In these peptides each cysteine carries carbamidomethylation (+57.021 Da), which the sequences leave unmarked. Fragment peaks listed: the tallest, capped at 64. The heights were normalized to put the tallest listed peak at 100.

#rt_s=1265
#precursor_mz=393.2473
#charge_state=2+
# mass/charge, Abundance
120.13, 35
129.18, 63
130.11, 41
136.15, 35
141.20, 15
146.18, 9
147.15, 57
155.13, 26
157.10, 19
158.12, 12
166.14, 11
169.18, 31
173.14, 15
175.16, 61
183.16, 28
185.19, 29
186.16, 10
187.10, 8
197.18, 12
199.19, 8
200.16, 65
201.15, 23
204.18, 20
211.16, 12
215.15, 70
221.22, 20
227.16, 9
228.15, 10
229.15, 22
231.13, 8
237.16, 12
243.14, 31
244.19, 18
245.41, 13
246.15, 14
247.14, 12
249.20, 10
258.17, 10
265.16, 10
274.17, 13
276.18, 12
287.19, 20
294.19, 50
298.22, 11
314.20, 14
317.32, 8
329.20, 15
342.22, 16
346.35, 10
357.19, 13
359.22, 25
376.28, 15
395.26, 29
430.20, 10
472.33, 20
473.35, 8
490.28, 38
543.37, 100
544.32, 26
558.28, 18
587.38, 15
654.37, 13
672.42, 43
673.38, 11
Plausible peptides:
1. LEALLAR (prob. 0.95)
Mods: none
Formula: C35H64N10O10
Precursor error: -0.8 ppm
Intensity explained: 34%
Bond coverage: 6 of 6
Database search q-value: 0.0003
Observed mass: 784.480 Da
Residues the ladder does not order: none
Matched peaks:
  543.37 y5
  215.15 a2
  175.16 y1
  672.42 y6
  243.14 b2
  544.32 y5 isotope
  359.22 y3
  229.15 y2-17
  472.33 y4
  157.10 y1-18
  342.22 y3-17
  314.20 b3
  246.15 y2
  654.37 y6-18
  673.38 y6 isotope
  228.15 y2-18
  473.35 y4 isotope

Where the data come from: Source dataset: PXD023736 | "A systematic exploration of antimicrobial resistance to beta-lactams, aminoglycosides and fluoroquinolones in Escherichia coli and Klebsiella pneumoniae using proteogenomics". Origin (species): Escherichia coli. Conditions of this sample: material: cell pellet; medium: Mueller-Hinton II broth; time: overnight culture. Digestion was done with trypsin. Instrument: Orbitrap Fusion Lumos (fragmentation by HCD). Fragment tolerance: 0.5 m/z.